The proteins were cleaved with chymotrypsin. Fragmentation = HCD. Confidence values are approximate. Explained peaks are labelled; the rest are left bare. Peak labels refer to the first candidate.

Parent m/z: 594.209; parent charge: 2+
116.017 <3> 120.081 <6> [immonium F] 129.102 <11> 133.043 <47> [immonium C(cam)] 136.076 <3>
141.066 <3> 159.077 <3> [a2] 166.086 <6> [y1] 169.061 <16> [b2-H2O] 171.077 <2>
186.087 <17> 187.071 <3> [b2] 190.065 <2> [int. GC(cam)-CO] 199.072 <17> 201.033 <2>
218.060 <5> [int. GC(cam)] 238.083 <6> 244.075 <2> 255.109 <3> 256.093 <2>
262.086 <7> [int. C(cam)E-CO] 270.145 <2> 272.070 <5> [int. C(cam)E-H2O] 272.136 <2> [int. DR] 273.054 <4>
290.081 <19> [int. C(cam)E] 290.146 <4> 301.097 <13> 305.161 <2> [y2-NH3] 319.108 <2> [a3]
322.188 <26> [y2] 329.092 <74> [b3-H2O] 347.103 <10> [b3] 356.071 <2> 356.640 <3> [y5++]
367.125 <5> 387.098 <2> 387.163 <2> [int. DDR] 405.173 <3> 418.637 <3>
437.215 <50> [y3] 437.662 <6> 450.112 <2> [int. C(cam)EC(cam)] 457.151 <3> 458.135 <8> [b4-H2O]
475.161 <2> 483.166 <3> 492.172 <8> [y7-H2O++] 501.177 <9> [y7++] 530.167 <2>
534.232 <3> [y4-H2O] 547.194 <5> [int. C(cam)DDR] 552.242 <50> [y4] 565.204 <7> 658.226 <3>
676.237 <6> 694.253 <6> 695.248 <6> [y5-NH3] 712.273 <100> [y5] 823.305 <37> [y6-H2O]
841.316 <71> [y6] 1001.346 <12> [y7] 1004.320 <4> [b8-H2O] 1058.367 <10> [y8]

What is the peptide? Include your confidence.
EGC(cam)EC(cam)DDRF 99%

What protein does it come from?
IgGFc-binding protein (FCGBP, Q9Y6R7), residues 5153 to 5161.

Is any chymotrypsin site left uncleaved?
None.

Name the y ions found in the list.
y1, y2, y3, y4, y5, y6, y7 and y8.

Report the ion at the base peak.
m/z 712.273 is identified as y5, representing the last 5 residues (CDDRF), charge 1+.